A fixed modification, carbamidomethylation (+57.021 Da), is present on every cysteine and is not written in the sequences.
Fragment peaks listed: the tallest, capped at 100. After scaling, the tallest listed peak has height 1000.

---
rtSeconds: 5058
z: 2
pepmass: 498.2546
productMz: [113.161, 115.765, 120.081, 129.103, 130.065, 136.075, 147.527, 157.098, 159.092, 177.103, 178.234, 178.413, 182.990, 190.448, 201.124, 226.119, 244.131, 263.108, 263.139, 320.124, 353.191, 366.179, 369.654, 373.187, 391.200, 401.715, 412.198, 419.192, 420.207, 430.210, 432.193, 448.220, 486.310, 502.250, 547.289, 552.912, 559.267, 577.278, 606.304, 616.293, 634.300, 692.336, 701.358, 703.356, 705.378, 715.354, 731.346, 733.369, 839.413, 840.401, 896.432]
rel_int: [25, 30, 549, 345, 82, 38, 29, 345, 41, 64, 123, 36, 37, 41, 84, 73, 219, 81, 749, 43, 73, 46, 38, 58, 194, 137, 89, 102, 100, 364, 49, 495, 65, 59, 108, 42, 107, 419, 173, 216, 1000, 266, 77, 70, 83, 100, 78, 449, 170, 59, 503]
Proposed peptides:
#1 VGFDKWPF | firm, 99%
Modifications: none | Theoretical neutral mass: 994.4913 Da | Explained intensity: 64% | Organism: Mus musculus | Termini: one end was not made by the enzyme
Assignments: 263.139 (y2); 692.336 (y5); 839.413 (y6); 420.207 (y6^2); 896.432 (y7); 157.098 (b2); 419.192 (b4); 547.289 (b5); 733.369 (b6); 715.354 (b6-H2O); 129.103 (a2); 391.200 (a4); 705.378 (a6); 244.131 (int DK); 320.124 (int GFD); 430.210 (int DKW); 448.220 (int GFDK); 577.278 (int FDKW); 120.081 (imm(F)); 159.092 (imm(W))

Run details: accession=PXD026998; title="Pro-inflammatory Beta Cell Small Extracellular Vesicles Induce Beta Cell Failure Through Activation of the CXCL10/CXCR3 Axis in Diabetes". Species sampled: Mus musculus. Experimental condition: strain: MIN6; material: small extracellular vesicles from beta cells. The protease here was trypsin. The fragmentation method was HCD, and the measurements were made on Orbitrap Fusion Lumos.